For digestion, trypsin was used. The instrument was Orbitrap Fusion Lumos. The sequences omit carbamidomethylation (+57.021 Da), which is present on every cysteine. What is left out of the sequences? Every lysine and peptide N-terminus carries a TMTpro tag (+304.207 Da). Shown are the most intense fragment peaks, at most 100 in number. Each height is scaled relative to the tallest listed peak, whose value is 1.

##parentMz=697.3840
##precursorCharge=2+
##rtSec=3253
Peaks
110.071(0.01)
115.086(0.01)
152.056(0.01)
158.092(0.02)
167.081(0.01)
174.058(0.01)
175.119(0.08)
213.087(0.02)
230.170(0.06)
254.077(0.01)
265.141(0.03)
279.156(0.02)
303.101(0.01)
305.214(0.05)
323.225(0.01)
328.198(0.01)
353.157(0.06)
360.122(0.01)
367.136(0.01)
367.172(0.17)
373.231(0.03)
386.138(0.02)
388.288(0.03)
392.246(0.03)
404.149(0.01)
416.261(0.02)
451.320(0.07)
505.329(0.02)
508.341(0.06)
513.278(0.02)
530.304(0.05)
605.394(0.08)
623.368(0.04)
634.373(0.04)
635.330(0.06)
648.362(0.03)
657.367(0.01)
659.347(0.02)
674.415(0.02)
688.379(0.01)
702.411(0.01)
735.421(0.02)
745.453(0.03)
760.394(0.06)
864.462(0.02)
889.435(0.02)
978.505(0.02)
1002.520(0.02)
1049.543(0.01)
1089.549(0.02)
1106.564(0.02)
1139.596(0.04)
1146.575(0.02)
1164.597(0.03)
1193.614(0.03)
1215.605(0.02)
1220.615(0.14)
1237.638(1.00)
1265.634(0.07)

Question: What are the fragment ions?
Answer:
- 175.119: y1
- 416.261: y4
- 530.304: y5
- 659.347: y6
- 760.394: y7
- 889.435: y8
- 1002.520: y9
- 392.246: b1
- 505.329: b2
- 634.373: b3
- 735.421: b4
- 864.462: b5
- 978.505: b6
- 1049.543: b7
- 1106.564: b8
- 158.092: y1-17
- 328.198: y3-17
- 513.278: y5-17
- 688.379: precursor-18^2
- 305.214: cleaved tag

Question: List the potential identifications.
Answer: SLETENAGLR (confidence 0.99)

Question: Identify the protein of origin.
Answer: Prelamin-A/C (Lmna, P48678), residues 51 to 60.

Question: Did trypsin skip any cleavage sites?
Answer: The peptide contains none.

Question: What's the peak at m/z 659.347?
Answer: m/z: 659.347 | Ion: y6 | Description: the last 6 residues (ENAGLR), charge 1+